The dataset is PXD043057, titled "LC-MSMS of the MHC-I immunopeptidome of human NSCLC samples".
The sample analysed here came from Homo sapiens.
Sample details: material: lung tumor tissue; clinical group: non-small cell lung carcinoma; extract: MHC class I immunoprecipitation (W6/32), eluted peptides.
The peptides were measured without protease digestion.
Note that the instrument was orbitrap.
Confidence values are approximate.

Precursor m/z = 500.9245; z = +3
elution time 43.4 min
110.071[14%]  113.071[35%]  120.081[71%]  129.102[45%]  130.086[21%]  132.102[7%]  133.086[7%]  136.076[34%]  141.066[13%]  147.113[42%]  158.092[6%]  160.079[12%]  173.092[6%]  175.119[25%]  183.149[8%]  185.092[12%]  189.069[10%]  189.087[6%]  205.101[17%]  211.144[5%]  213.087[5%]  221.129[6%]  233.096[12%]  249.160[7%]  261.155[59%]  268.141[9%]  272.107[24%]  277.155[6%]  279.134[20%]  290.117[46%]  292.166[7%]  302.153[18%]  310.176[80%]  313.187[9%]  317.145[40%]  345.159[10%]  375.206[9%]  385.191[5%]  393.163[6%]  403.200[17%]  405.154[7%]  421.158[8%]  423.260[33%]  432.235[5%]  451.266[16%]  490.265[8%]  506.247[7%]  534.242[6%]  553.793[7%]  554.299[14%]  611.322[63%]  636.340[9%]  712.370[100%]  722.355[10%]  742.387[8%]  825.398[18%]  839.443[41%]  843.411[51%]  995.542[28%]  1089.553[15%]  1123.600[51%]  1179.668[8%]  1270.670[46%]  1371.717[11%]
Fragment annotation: 175.119 = y1 | 451.266 = y3 | 742.387 = y5 | 839.443 = y6 | 995.542 = y7 | 1123.600 = y8 | 375.206 = y8^3 | 1270.670 = y9 | 1371.717 = y10 | 158.092 = y1-NH3 | 553.793 = y8-NH3^2 | 213.087 = b2-H2O | 432.235 = int(FQR) | 120.081 = F immonium | 136.076 = Y immonium
Peptide matches:
1) ETFQRPYQYLR, probability 99%
Modified residues: none
Monoisotopic mass: 1499.7521 Da
Precursor error: -0.3 ppm
Matched intensity: 27%
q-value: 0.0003
Source protein: E3 ubiquitin-protein ligase RNF213 (RNF213, Q63HN8)
Precursor neutral mass: 1499.752 Da
Residues the ladder does not order: Y7-Q8, Y9-L10
Likely interfering peptide: GTMTGMLYK [z=2] - 147.113 = y1 | 290.117 = b3 | 310.176 = y2 | 423.260 = y3 | 554.299 = y4 | 611.322 = y5 | 712.370 = y6 | 843.411 = y7